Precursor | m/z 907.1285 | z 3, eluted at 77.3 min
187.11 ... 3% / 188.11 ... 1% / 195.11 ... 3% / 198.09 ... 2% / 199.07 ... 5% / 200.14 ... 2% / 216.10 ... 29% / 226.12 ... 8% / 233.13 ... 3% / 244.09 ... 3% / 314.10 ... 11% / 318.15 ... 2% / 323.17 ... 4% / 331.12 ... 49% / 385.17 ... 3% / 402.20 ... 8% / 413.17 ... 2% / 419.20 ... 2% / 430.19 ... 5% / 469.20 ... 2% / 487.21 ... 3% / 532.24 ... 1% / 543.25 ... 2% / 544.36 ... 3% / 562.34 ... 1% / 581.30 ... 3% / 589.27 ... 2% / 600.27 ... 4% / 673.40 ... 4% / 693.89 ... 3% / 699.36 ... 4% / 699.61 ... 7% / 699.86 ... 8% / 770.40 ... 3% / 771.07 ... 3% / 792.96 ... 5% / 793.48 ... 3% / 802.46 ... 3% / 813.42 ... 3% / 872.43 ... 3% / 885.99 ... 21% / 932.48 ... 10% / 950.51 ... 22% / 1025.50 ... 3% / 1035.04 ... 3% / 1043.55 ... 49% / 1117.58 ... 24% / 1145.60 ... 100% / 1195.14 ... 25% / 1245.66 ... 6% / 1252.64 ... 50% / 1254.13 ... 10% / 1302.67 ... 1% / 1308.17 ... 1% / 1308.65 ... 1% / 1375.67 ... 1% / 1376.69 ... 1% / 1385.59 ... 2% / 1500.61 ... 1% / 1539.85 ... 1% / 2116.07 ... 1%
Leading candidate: SQDVGFWEGEVVRELSVEEQIKR (prob. 0.99)
Protein: LIM domain and actin-binding protein 1 (Lima1, Q9ERG0)
Location: 720-742
Taxon: Mus musculus
Observed mass: 2718.364 Da
Order taken from the database: S1-Q2, G9-E10, R13-V17, Q20-R23
Explained peaks:
187.11 ... 3% <SV internal> / 188.11 ... 1% <a2> / 195.11 ... 3% <?> / 198.09 ... 2% <b2-H2O> / 199.07 ... 5% <b2-NH3> / 200.14 ... 2% <y3-NH3^2> / 216.10 ... 29% <b2> / 226.12 ... 8% <?> / 233.13 ... 3% <?> / 244.09 ... 3% <QD internal> / 314.10 ... 11% <b3-NH3> / 318.15 ... 2% <?> / 323.17 ... 4% <?> / 331.12 ... 49% <b3> / 385.17 ... 3% <?> / 402.20 ... 8% <a4> / 413.17 ... 2% <b4-NH3> / 419.20 ... 2% <?> / 430.19 ... 5% <b4> / 469.20 ... 2% <b5-H2O> / 487.21 ... 3% <b5> / 532.24 ... 1% <?> / 543.25 ... 2% <?> / 544.36 ... 3% <y4> / 562.34 ... 1% <?> / 581.30 ... 3% <?> / 589.27 ... 2% <?> / 600.27 ... 4% <?> / 673.40 ... 4% <y5> / 693.89 ... 3% <y11^2> / 699.36 ... 4% <?> / 699.61 ... 7% <?> / 699.86 ... 8% <?> / 770.40 ... 3% <?> / 771.07 ... 3% <?> / 792.96 ... 5% <y13^2> / 793.48 ... 3% <?> / 802.46 ... 3% <y6> / 813.42 ... 3% <?> / 872.43 ... 3% <?> / 885.99 ... 21% <y15^2> / 932.48 ... 10% <?> / 950.51 ... 22% <y16^2> / 1025.50 ... 3% <?> / 1035.04 ... 3% <y17-NH3^2> / 1043.55 ... 49% <y17^2> / 1117.58 ... 24% <?> / 1145.60 ... 100% <y19^2> / 1195.14 ... 25% <y20^2> / 1245.66 ... 6% <?> / 1252.64 ... 50% <y21^2> / 1254.13 ... 10% <?> / 1302.67 ... 1% <?> / 1308.17 ... 1% <y22-NH3^2> / 1308.65 ... 1% <?> / 1375.67 ... 1% <?> / 1376.69 ... 1% <?> / 1385.59 ... 2% <?> / 1500.61 ... 1% <?> / 1539.85 ... 1% <?> / 2116.07 ... 1% <?>

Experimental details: Sample species: Mus musculus. Sample conditions: material: nuclear extract; extract: GFP-trap immunoprecipitate. Protease used: trypsin. The mass spectrometer used was Q Exactive HF-X, with HCD as the fragmentation method.